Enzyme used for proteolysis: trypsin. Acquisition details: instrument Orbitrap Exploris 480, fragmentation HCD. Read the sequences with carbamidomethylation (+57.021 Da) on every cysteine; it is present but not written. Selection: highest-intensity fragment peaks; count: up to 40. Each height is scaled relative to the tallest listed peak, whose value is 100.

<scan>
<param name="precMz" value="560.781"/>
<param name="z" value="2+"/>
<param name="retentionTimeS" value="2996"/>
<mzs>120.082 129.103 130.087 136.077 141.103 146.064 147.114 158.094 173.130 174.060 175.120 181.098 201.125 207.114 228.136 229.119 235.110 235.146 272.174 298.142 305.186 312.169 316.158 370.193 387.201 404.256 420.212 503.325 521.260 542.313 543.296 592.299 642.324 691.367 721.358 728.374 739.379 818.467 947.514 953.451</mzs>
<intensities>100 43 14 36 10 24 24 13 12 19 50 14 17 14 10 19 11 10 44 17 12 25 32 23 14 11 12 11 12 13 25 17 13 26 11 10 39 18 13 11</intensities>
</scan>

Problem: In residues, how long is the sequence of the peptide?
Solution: The peptide is 9 residues long.

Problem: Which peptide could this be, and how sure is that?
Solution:
- (+42.01)-MESEVVKEK 90%

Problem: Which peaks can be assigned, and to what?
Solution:
147.114 → y1
404.256 → y3
503.325 → y4
818.467 → y7
947.514 → y8
174.060 → b1
129.103 → y1-H2O
130.087 → y1-NH3
146.064 → a1

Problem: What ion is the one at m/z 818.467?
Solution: The m/z 818.467 peak is y7, meaning the last 7 residues (SEVVKEK), charge 1+.

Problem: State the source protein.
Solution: Signal recognition particle receptor subunit beta (778523, Q0N2R6), residues 1 to 9.